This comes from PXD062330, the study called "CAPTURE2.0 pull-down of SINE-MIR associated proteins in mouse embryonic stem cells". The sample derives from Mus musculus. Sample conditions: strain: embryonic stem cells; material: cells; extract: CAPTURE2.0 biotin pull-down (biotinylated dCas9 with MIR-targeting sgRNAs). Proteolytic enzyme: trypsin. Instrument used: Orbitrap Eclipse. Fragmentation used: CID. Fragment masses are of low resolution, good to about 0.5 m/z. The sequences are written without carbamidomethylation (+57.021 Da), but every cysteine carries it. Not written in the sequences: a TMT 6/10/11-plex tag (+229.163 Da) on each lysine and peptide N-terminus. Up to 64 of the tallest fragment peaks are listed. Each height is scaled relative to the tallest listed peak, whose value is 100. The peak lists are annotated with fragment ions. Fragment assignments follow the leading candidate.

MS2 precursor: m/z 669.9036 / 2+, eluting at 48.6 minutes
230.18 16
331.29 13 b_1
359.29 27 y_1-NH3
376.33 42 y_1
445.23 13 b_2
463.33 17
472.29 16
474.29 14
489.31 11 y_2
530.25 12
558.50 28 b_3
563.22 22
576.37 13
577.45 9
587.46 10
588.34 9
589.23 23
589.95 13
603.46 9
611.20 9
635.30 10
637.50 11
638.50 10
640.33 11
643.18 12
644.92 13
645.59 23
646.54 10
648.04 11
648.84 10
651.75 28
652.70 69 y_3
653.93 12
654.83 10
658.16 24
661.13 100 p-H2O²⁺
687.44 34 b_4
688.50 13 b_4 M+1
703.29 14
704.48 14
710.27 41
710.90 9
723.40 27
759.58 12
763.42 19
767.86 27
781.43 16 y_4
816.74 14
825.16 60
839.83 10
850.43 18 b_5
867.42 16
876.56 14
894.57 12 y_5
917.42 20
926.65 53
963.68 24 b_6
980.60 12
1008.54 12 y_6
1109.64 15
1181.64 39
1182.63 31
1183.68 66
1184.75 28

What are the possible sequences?
TNLEYLK
Conf.: 0.99

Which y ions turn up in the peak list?
y1, y2, y3, y4, y5 and y6.

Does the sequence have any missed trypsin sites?
No.